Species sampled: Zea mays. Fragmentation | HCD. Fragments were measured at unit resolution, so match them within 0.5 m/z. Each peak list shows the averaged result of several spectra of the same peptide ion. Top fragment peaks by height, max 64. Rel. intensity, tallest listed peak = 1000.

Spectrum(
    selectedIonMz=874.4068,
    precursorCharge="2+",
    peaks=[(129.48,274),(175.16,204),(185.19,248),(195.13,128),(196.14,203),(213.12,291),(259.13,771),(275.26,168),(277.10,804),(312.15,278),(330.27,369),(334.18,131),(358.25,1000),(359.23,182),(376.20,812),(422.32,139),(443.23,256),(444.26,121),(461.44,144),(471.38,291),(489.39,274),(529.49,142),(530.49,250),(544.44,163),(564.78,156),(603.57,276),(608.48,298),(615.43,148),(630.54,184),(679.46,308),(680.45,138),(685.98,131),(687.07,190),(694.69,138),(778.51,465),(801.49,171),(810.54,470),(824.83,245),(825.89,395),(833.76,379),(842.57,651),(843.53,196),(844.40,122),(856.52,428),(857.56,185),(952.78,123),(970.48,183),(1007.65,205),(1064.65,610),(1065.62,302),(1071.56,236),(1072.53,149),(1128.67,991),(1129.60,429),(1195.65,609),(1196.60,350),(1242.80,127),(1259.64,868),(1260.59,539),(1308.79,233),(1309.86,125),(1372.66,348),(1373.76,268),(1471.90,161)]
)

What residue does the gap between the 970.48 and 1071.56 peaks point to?
Delta = 101.08; match: threonine (T) (residue mass 101.05).

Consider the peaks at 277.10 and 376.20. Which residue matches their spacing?
Between the peaks lies a gap of 99.10, matching valine (V), for which the residue mass is 99.07.

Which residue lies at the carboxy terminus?
K, that is, lysine.

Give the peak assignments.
{"275.26": "y2", "422.32": "y3", "608.48": "y5", "679.46": "y6", "842.57": "y7", "970.48": "y8", "1071.56": "y9", "1128.67": "y10", "564.78": "y10(2+)", "1259.64": "y11", "630.54": "y11(2+)", "1372.66": "y12", "687.07": "y12(2+)", "1471.90": "y13", "277.10": "b2", "376.20": "b3", "489.39": "b4", "778.51": "b7", "259.13": "b2-H2O", "358.25": "b3-H2O", "471.38": "b4-H2O", "1308.79": "b12-H2O", "461.44": "a4", "359.23": "b3-H2O iso1", "680.45": "y6 iso1", "843.53": "y7 iso1", "1072.53": "y9 iso1", "1129.60": "y10 iso1", "1260.59": "y11 iso1", "1309.86": "b12-H2O iso1", "1373.76": "y12 iso1"}

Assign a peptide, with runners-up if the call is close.
EM[Oxidation]VIMGTQYAGEM[Oxidation]KK
P(correct): 99%
Competing matches: nothing close

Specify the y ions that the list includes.
y2, y3, y5, y6, y7, y8, y9, y10, y11, y12 and y13.

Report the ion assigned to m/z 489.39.
It is b4 at m/z 489.39: the first 4 residues (EMVI), charge 1+.